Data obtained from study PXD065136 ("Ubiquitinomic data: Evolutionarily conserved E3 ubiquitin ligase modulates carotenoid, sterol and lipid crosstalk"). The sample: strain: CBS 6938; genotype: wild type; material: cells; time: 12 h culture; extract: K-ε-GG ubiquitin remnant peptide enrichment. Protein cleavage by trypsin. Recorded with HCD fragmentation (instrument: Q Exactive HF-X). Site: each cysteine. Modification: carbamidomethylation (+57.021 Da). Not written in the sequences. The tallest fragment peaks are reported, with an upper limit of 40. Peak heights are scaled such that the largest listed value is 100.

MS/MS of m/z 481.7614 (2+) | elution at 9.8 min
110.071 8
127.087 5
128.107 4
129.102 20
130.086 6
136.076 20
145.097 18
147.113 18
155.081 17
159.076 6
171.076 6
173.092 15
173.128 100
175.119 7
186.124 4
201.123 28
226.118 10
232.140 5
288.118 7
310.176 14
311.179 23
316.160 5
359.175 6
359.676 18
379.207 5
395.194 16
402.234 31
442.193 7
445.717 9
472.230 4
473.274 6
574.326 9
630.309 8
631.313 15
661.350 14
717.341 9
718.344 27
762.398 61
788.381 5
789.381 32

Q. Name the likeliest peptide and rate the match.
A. TVTSTAPSAK, probability 99%

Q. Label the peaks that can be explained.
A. 129.102 (y1-H2O) | 130.086 (y1-NH3) | 147.113 (y1) | 159.076 (internal SA) | 173.128 (a2) | 201.123 (b2) | 402.234 (y4) | 473.274 (y5) | 661.350 (y7) | 762.398 (y8)
Probably co-isolated: ATASGGHFGR (2+, m/z 480.74): 173.092 (b2) | 175.119 (y1) | 232.140 (y2) | 379.207 (y3) | 630.309 (y6) | 717.341 (y7) | 788.381 (y8)